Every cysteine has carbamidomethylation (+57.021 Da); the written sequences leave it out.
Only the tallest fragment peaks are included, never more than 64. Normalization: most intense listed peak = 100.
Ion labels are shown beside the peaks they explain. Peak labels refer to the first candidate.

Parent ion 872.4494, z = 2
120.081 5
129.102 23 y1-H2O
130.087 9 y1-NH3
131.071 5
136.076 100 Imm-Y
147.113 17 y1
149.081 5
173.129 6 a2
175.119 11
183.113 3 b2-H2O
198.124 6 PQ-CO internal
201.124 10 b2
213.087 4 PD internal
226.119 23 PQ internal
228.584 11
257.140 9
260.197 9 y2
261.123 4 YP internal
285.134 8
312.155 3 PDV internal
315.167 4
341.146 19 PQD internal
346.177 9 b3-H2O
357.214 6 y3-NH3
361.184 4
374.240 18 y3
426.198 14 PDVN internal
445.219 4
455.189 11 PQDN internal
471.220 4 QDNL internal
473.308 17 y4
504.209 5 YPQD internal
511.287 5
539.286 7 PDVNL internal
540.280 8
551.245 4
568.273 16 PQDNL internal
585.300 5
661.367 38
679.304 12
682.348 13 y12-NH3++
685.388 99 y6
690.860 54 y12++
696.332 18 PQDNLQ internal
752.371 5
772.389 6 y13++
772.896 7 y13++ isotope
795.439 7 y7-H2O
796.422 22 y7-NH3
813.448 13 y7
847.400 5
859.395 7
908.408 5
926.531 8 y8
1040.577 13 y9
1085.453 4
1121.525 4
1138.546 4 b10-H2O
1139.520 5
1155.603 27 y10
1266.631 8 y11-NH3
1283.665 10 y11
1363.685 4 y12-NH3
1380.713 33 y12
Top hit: LSYPQDNLQPDVNLK - firm, 99%
PTMs: none | Theoretical neutral mass: 1742.8839 Da | Error: +0.2 ppm | Explained intensity: 80% | Cleavages seen: 12 of 14 | Species: Homo sapiens | Precursor neutral mass: 1742.884 Da

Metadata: This one is from Homo sapiens. Conditions of this sample: material: stress granule immunoprecipitate; genotype: FUS P525L; treatment: anti-GFP pull-down (GFP-G3BP1); stress: sodium arsenite 0.5 mM. The protease used was trypsin. Instrument: Orbitrap Exploris 480 (fragmentation by HCD).